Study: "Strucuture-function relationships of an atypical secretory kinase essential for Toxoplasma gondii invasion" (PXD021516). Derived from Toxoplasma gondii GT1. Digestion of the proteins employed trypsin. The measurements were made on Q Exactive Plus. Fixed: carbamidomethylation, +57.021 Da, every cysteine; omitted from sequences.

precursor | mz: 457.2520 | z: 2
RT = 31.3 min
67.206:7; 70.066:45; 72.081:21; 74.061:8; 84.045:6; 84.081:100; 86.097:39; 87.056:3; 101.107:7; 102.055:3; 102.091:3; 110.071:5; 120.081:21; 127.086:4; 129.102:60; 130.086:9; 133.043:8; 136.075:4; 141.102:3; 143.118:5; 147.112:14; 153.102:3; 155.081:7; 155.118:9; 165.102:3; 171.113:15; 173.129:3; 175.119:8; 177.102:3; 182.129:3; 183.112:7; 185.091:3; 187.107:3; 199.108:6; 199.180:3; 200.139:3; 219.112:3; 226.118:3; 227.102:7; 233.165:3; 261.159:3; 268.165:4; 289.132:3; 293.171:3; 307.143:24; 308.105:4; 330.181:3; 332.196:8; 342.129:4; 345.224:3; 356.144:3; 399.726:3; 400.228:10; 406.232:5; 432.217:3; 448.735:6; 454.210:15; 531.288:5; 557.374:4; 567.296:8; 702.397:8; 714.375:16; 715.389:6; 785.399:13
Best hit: KAFLFCK
Confidence: 0.99
Not ruled out: n/a
Mods: only the fixed ones | Molecular formula: C44H68N10O9S | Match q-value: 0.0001 | Source protein: Putative eukaryotic initiation factor-3 subunit 10 (TGGT1_201680, S7WB14) | Protein positions: 193-199
Fragment annotation: 147.112 -> y1 | 307.143 -> y2 | 454.210 -> y3 | 567.296 -> y4 | 785.399 -> y6 | 200.139 -> b2 | 129.102 -> y1-H2O | 130.086 -> y1-NH3 | 289.132 -> y2-H2O | 182.129 -> b2-H2O | 183.112 -> b2-NH3 | 330.181 -> b3-NH3 | 101.107 -> a1 | 448.735 -> precursor-NH3++ | 332.196 -> internal AFL | 84.081 -> immonium K-NH3 | 86.097 -> immonium L/I | 120.081 -> immonium F | 133.043 -> immonium C(cam)